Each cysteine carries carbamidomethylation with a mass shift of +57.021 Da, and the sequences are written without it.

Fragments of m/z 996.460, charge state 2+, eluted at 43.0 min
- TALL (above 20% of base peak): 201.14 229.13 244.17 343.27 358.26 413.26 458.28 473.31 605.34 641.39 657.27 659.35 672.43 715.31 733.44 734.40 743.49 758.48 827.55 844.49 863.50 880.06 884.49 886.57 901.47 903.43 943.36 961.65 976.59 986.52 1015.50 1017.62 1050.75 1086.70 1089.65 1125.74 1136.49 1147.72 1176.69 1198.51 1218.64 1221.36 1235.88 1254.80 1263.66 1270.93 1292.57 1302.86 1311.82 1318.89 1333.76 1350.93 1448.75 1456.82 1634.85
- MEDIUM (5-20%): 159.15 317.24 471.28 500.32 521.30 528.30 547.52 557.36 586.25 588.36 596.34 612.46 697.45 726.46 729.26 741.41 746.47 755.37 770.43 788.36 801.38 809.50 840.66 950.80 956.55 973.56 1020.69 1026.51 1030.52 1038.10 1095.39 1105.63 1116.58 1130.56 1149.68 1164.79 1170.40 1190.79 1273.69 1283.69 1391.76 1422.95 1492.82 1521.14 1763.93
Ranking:
- DLEWDDELLEEFDVPK	99%
Elemental formula: C90H130N18O33
Matched intensity: 34%
Bonds covered: 13 of 15
Residues whose order the peaks leave open: D1-L2, P15-K16
Labelled peaks: 976.59 = y8, 1448.75 = y12, 244.17 = y2, 863.50 = y7, 1333.76 = y11, 1634.85 = y13, 201.14 = a2, 1089.65 = y9, 229.13 = b2, 734.40 = y6, 358.26 = b3, 605.34 = y5, 1218.64 = y10, 659.35 = b5, 458.28 = y4, 903.43 = b7, 343.27 = y3, 641.39 = b5-H2O, 159.15 = Imm-W, 588.36 = y5-NH3, 1763.93 = y14

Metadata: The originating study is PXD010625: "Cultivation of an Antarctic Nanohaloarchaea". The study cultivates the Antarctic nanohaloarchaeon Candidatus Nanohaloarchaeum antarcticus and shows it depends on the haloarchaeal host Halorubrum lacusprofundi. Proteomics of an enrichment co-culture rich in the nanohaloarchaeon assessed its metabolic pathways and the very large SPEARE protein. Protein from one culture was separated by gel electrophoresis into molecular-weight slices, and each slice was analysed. Sample conditions: run type: fraction series; organism: Candidatus Nanohaloarchaeum antarcticus with Halorubrum lacusprofundi (enrichment co-culture); material: cells (whole cell protein extract); extract: SDS-PAGE gel slice, in-gel trypsin digest; fraction: gel slice 52-95 kDa. Cleaved with trypsin. The spectra were recorded on Orbitrap Fusion Lumos. Low-resolution MS/MS; allow 0.5 m/z on fragment masses.